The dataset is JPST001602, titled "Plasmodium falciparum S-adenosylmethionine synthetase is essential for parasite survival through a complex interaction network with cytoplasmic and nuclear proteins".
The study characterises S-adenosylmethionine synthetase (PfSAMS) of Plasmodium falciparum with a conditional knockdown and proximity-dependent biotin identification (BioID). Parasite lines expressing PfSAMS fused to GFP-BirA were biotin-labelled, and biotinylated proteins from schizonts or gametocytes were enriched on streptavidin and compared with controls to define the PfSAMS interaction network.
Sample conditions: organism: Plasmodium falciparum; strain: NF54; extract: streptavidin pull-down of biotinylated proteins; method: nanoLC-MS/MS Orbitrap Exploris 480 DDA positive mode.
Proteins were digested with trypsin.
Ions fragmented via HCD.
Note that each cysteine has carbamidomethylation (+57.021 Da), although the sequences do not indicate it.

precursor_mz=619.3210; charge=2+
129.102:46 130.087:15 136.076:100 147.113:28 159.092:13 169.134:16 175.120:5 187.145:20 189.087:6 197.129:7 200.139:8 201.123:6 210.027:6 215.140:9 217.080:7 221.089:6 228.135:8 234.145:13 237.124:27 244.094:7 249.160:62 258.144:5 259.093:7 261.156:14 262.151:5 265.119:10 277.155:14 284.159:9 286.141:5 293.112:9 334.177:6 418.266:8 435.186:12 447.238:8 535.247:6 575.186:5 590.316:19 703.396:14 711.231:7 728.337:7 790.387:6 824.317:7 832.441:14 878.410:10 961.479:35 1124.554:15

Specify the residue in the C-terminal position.
K = lysine.

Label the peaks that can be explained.
129.102	y1-H2O
130.087	y1-NH3
136.076	immonium Y
147.113	y1
201.123	internal IS
234.145	y2
244.094	internal GDA
249.160	a2
258.144	y5-H2O(2+)
259.093	internal EE
265.119	internal YE-CO
277.155	b2
286.141	internal LGD
293.112	internal YE
418.266	y4
590.316	y6
703.396	y7
832.441	y8
961.479	y9
1124.554	y10

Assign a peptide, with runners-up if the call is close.
- LYEELGDAISK, probability 0.99

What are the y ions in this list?
y1, y2, y4, y6, y7, y8, y9 and y10.